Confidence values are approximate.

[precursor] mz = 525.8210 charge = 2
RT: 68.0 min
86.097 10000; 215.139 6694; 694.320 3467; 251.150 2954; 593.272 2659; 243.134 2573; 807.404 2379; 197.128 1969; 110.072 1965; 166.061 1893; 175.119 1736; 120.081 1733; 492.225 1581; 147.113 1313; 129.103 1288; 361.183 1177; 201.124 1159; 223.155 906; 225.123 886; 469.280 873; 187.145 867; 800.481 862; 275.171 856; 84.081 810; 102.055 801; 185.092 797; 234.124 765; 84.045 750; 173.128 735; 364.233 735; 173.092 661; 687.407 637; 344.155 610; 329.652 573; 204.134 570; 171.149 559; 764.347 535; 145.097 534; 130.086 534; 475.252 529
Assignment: IHLVIAEAGK (firm)
Modifications: none
Chemical formula: C48H83N13O13
Theoretical neutral mass: 1049.6233 Da
Explained intensity: 42%
Cleavages seen: 7 of 9
From protein: Proteasome subunit beta type-1 (pbs-6, P34286)
Location: 237-246
Organism: Caenorhabditis elegans
Neutral mass: 1049.627 Da
Peaks accounted for:
86.097 10000 <imm L/I>; 215.139 6694 <unassigned>; 694.320 3467 <unassigned>; 251.150 2954 <b2>; 593.272 2659 <unassigned>; 243.134 2573 <unassigned>; 807.404 2379 <unassigned>; 197.128 1969 <unassigned>; 110.072 1965 <imm H>; 166.061 1893 <unassigned>; 175.119 1736 <unassigned>; 120.081 1733 <unassigned>; 492.225 1581 <unassigned>; 147.113 1313 <y1>; 129.103 1288 <y1-H2O>; 361.183 1177 <unassigned>; 201.124 1159 <unassigned>; 223.155 906 <a2>; 225.123 886 <unassigned>; 469.280 873 <y9^2>; 187.145 867 <unassigned>; 800.481 862 <y8>; 275.171 856 <y3>; 84.081 810 <imm K-NH3>; 102.055 801 <imm E>; 185.092 797 <unassigned>; 234.124 765 <unassigned>; 84.045 750 <imm E-H2O>; 173.128 735 <unassigned>; 364.233 735 <b3>; 173.092 661 <unassigned>; 687.407 637 <y7>; 344.155 610 <unassigned>; 329.652 573 <unassigned>; 204.134 570 <y2>; 171.149 559 <unassigned>; 764.347 535 <unassigned>; 145.097 534 <unassigned>; 130.086 534 <y1-NH3>; 475.252 529 <y5>

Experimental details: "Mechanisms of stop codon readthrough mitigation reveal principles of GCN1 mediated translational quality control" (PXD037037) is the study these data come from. Species in the dataset: Caenorhabditis elegans and Homo sapiens. Protein digestion was performed with trypsin. The fragmentation method was HCD, and the measurements were made on Q Exactive HF.